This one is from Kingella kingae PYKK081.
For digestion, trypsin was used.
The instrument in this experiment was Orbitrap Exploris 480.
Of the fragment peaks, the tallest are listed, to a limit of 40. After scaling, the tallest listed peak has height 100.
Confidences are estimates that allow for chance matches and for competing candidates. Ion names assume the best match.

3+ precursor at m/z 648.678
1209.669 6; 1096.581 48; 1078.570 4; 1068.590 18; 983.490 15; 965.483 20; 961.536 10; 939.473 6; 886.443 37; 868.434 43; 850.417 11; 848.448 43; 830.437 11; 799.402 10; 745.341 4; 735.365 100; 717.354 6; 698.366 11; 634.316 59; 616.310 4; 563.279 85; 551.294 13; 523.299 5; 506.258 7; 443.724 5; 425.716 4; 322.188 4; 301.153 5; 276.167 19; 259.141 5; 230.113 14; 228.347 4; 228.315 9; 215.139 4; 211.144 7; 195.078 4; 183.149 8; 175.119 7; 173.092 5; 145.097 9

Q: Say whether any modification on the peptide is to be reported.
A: No, nothing to report.

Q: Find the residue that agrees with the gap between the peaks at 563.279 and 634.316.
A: They sit 71.037 apart, and that matches alanine (A) (residue mass 71.037).

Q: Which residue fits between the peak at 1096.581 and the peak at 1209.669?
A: Observed 113.088, residue mass 113.084, matched to leucine or isoleucine (L/I).

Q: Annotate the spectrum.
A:
y7: 735.365
y5: 563.279
y6: 634.316
b10: 1096.581
b8-H2O: 868.434
y8: 848.448
b8: 886.443
b9-H2O: 965.483
y2: 276.167
a10: 1068.590
b9: 983.490
b2: 230.113
b5: 551.294
b6: 698.366
y8-H2O: 830.437
y9: 961.536
TA-CO internal: 145.097
PL-CO internal: 183.149
y1: 175.119
PL internal: 211.144
y4: 506.258
b11: 1209.669
y7-H2O: 717.354
b8++: 443.724
TA internal: 173.092
y2-NH3: 259.141
a5: 523.299
b3: 301.153
LT internal: 215.139
b10-H2O: 1078.570
y6-H2O: 616.310
ALH internal: 322.188

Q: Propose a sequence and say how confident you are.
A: TQALHFTSPLLTAGTETR 99%

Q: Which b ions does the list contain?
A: b2, b3, b5, b6, b8, b9, b10 and b11.

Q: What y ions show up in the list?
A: y1, y2, y4, y5, y6, y7, y8 and y9.

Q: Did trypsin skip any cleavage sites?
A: No missed cleavages.

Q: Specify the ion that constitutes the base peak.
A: The peak at m/z 735.365 is assigned to y7, which represents the last 7 residues (TAGTETR), charge 1+.